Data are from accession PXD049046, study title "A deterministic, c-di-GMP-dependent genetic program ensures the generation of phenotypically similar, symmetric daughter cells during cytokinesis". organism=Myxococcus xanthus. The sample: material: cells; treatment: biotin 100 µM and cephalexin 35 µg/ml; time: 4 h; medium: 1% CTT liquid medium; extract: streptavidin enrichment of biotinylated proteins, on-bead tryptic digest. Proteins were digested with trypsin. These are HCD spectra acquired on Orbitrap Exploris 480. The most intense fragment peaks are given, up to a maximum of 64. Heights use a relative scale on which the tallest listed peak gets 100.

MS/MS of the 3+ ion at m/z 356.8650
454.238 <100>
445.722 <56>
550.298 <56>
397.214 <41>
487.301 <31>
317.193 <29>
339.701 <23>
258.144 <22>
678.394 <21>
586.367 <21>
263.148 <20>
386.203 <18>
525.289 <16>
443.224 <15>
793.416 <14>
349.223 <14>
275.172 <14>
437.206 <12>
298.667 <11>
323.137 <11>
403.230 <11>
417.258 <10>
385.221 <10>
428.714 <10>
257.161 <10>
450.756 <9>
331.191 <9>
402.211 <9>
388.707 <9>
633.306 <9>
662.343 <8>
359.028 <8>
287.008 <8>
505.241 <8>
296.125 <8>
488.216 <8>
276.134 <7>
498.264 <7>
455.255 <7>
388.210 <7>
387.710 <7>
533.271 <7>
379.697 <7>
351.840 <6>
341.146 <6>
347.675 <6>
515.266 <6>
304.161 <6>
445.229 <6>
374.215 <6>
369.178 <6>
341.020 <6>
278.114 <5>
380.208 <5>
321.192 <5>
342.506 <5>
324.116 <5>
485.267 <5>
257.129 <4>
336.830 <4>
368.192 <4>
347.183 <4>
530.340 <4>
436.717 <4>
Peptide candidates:
1) VIGHSEAVTR [90%]
PTMs: none | Theoretical neutral mass: 1067.5724 Da | Precursor mass error: +0.8 ppm | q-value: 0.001 | Neutral mass: 1067.573 Da
Fragment annotation:
ion	m/z
b7++	347.675
b8-H2O++	388.210
b8++	397.214
y8++	428.714
y9++	485.267
y6	662.343
b8	793.416